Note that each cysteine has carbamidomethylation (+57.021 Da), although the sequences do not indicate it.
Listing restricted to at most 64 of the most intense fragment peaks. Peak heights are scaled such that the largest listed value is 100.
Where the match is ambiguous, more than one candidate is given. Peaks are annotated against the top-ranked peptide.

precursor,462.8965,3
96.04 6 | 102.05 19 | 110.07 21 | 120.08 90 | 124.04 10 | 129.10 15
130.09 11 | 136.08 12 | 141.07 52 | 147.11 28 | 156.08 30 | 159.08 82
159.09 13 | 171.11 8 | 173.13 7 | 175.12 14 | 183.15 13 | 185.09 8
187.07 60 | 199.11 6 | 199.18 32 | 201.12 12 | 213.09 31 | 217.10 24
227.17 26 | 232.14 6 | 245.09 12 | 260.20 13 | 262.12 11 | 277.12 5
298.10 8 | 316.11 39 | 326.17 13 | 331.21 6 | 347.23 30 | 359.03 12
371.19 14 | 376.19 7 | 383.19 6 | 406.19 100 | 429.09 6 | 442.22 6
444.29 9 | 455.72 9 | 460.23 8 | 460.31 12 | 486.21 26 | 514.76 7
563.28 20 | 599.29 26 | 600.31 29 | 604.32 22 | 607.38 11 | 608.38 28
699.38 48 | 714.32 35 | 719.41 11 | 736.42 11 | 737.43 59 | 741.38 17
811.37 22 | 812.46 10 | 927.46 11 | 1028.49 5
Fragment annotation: 175.12 y1; 232.14 y2; 331.21 y3; 444.29 y4; 604.32 y5; 741.38 y6; 371.19 y6++; 927.46 y7; 1028.49 y8; 514.76 y8++; 563.28 y9++; 262.12 b2; 455.72 y7-NH3++; 245.09 b2-NH3; 110.07 immonium H; 120.08 immonium F; 159.09 immonium W
Peptide candidates:
* FNPTWHCIVGR (99%)
PTMs: only the fixed ones
Formula: C63H91N19O15S
Error: +1.0 ppm
Backbone bonds with an ion: 9 of 10

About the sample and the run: Peptides were produced with trypsin as the protease. Fragmentation: HCD; instrument: Q Exactive HF-X.